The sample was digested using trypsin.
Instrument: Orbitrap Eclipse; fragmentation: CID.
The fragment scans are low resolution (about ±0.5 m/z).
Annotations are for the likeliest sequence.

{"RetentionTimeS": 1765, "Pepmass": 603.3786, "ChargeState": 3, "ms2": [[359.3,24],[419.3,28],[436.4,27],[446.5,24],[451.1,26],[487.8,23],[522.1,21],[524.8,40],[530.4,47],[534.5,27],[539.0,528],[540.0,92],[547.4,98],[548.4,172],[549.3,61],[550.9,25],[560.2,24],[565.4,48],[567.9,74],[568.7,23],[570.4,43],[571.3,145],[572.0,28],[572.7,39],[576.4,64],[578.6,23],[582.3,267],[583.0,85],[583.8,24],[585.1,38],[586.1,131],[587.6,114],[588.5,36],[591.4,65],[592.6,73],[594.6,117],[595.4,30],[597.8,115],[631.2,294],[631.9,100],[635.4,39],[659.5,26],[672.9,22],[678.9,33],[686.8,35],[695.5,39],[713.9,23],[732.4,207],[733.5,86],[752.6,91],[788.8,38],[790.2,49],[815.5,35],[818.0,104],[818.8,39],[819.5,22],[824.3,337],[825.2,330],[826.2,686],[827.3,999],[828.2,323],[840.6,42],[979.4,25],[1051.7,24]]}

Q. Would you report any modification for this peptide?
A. Yes, the peptide bears a TMTpro tag on the N-terminus, a TMTpro tag on K4 and a TMTpro tag on K8.

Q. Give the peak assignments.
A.
* 548.4 = y2
* 635.4 = y3
* 732.4 = y4
* 583.0 = y5^2+
* 695.5 = y7^2+
* 419.3 = b1
* 547.4 = b2
* 539.0 = b4^2+
* 587.6 = b5^2+
* 631.2 = b6^2+ or y6^2+
* 597.8 = p-H2O^3+
* 549.3 = y2 isotope
* 733.5 = y4 isotope

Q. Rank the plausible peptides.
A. (tmtpro)-NQPK(tmtpro)PSPK(tmtpro), probability 99%

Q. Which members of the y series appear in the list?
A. y2, y3, y4, y5 and y7.

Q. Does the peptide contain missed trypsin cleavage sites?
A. Count: 0.

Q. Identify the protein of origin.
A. Alpha-2-macroglobulin receptor-associated protein (LRPAP1, P30533), residues 40 to 47.